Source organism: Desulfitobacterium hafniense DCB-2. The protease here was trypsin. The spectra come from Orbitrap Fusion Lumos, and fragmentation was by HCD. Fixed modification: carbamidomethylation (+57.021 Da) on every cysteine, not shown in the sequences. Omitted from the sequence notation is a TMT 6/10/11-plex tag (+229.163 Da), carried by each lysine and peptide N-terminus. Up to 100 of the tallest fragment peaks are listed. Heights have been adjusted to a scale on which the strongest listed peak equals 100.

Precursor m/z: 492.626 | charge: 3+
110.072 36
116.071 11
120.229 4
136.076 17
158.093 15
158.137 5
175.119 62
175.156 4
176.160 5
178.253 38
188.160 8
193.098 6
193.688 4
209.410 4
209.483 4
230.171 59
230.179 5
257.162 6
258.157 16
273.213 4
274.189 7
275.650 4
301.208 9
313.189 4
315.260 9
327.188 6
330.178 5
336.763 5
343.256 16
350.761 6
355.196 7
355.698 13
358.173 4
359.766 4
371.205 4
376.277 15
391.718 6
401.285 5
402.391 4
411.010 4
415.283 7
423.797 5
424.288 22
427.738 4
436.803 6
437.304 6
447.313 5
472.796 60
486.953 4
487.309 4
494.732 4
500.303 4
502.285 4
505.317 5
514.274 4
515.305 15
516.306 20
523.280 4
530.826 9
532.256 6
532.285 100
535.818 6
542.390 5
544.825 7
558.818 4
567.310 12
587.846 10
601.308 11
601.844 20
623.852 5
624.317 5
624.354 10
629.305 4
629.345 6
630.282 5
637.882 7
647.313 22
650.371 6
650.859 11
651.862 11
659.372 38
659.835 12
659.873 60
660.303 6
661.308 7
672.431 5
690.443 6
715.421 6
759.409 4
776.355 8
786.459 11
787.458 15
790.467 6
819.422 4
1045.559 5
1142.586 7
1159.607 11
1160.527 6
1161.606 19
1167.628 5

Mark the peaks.
175.12  y1 +R
274.19  y2 +V
532.29  y5 +GSN
647.31  y6 +N(+0.98)
776.36  y7 +E
567.31  y8++ +K
343.26  b1 +L
350.76  b2++ +K
415.28  b3++ +E
472.80  b4++ +N(+0.98)
544.83  b6++ +GS
601.84  b7++ +N
158.09  y1-NH3
257.16  y2-NH3
371.21  y3-NH3
514.27  y5-H2O
629.31  y6-H2O
630.28  y6-NH3
535.82  b6-H2O++
315.26  a1
486.95  parent-NH3+++
358.17  internal GSNV
230.17  cleaved tag

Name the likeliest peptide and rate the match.
LKEN(+0.98)GSNVR
Est. probability: 0.99